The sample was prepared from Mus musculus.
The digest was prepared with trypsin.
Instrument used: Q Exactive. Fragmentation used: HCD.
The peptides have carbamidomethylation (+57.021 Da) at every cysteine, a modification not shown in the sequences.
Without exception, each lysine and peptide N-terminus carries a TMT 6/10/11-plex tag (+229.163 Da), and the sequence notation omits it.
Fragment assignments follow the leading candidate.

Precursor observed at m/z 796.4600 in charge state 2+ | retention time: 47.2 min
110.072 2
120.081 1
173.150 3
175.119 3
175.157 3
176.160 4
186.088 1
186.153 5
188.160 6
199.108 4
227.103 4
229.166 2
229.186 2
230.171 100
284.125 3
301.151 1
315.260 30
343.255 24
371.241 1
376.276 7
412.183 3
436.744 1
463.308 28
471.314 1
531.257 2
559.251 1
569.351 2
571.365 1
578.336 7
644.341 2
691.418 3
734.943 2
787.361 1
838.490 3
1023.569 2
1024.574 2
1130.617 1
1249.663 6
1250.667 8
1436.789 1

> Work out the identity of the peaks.
y(1) +K at 376.276, y(2) +S at 463.308, y(3) +D at 578.336, y(4) +I at 691.418, y(5) +F at 838.490, y(7) +GQ at 1023.569, y(9) +PE at 1249.663, b(1) +I at 343.255, b(3) +PE at 569.351, a(1) at 315.260, int. GQ at 186.088, int. PE-CO at 199.108, int. PE at 227.103, int. PEG at 284.125, int. PEGQ at 412.183, int. PEGQF at 559.251, imm(F) at 120.081, intact tag at 230.171, y(7) iso1 at 1024.574, y(9) iso1 at 1250.667

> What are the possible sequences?
IPEGQFIDSK (confidence 0.99)

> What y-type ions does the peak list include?
y1, y2, y3, y4, y5, y7 and y9.

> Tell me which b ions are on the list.
b1 and b3.